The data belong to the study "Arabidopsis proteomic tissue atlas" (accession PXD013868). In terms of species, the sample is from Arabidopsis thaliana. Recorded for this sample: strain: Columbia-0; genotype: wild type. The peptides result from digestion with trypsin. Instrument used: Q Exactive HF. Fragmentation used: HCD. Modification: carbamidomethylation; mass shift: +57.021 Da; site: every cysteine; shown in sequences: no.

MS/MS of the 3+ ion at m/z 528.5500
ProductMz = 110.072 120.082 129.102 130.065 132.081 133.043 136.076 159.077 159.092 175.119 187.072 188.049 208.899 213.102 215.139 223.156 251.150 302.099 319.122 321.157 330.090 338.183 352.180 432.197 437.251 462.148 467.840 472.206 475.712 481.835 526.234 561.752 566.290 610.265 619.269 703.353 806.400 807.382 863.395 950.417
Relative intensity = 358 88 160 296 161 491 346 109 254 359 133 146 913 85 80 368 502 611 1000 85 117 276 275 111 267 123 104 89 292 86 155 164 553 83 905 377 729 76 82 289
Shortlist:
#1 CWDATSCHEVYR 99%
Formula: C66H94N20O22S2; Calculated monoisotopic mass: 1582.6293 Da; Matched intensity: 60%; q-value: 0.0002
Labelled peaks: 110.072 [imm(H)] | 133.043 [a1] | 136.076 [imm(Y)] | 159.077 [int(DA-CO)] | 159.092 [imm(W)] | 175.119 [y1] | 187.072 [int(DA)] | 319.122 [a2] | 321.157 [y2-NH3] | 338.183 [y2] | 352.180 [y5^2] | 432.197 [y6^2] | 437.251 [y3] | 462.148 [b3] | 475.712 [y7^2] | 526.234 [y8^2] | 561.752 [y9^2] | 566.290 [y4] | 610.265 [y10-H2O^2] | 619.269 [y10^2] | 703.353 [y5] | 950.417 [y7]